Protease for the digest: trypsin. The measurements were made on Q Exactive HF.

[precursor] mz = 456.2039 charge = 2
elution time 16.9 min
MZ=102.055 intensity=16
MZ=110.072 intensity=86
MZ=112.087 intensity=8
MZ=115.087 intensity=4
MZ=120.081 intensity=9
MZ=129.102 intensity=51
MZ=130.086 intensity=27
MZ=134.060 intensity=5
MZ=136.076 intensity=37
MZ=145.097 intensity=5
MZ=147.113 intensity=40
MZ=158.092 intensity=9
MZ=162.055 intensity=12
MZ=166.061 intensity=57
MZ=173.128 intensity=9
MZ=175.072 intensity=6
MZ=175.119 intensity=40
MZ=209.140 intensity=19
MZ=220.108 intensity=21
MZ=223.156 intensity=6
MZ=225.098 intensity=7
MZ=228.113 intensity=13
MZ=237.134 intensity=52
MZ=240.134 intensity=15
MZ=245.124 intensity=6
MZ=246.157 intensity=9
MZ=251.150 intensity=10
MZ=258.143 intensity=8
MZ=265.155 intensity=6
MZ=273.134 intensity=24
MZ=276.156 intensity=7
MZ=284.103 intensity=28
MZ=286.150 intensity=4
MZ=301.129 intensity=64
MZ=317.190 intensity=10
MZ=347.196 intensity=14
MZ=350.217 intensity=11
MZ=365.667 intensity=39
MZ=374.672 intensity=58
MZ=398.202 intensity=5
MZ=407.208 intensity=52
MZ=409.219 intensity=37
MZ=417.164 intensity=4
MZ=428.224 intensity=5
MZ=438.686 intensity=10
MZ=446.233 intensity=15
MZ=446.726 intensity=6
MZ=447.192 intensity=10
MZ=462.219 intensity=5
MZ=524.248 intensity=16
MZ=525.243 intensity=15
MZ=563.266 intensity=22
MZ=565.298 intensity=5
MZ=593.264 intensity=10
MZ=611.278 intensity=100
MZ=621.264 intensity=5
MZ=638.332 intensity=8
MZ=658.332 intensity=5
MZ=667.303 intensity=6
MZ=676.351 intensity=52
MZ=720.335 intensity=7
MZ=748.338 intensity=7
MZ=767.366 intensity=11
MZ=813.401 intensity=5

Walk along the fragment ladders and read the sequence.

For precursor m/z 456.2039 and charge 2+: neutral mass 910.393 Da.

y ions in order from the C-terminus, measured from water plus a proton (19.018):
y1 175.119: +156.101 = R
y3 409.219: +234.100 = perhaps A + Y, or F + S, or H + P (order unknown)
y4 524.248: +115.029 = D
y5 611.278: +87.030 = S
y6 748.338: +137.060 = H
Beyond the last y ion, up to the whole peptide (MH+): 163.06 = Y

These steps get as far as YHSD[gap 234.100]R, leaving the gaps open.

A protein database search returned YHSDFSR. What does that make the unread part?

234.100 Da is FS, whose residues add up to 234.100.
The whole peptide comes to 910.393 Da, against 910.393 measured.

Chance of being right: 99%
Peak assignments:
- 175.119: y1
- 409.219: y3
- 524.248: y4
- 611.278: y5
- 748.338: y6
- 374.672: y6²⁺
- 301.129: b2
- 158.092: y1-NH3
- 245.124: y2-NH3
- 593.264: y5-H2O
- 365.667: y6-H2O²⁺
- 273.134: a2
- 225.098: HS internal
- 110.072: immonium H
- 112.087: immonium R-NH3
- 120.081: immonium F
- 136.076: immonium Y
Likely co-fragmented peptide: VHLTDAEK, charge 2, m/z 456.74; its peaks: y1 147.113, b2 237.134, y2 276.156, b3 350.217, y4 462.219, y5 563.266, y6 676.351